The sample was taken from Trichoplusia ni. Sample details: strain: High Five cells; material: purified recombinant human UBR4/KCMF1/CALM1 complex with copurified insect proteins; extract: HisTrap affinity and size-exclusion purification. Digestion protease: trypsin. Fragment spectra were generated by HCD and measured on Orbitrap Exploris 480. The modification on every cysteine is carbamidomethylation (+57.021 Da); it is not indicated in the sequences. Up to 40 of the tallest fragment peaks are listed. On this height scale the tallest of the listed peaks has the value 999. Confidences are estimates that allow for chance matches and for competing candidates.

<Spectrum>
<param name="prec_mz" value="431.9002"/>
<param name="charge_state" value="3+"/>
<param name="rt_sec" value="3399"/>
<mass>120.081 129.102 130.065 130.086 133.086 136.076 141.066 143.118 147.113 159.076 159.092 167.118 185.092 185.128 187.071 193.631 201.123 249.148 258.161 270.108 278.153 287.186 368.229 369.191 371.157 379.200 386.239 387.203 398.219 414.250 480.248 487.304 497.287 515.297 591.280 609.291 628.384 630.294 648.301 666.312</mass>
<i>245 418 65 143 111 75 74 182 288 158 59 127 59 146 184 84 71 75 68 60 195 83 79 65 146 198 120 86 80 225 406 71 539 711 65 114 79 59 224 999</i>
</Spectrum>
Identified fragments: 147.113 (y1), 278.153 (y2), 379.200 (y3), 480.248 (y4), 609.291 (y5), 666.312 (y6), 414.250 (b3), 515.297 (b4), 628.384 (b5), 129.102 (y1-H2O), 130.086 (y1-NH3), 591.280 (y5-H2O), 648.301 (y6-H2O), 497.287 (b4-H2O), 249.148 (b4-H2O(2+)), 287.186 (a2), 487.304 (a4), 159.076 (int(GE-CO)), 187.071 (int(GE)), 201.123 (int(VT)), 369.191 (int(WVT-H2O)), 387.203 (int(WVT)), 159.092 (imm. W)
Suggested sequence: KWVTIGETTMK
Match confidence: 0.99
Next best: none close
PTMs: none; Molecular formula: C58H96N14O17S; Calculated mass: 1292.6799 Da; Explained intensity: 75%; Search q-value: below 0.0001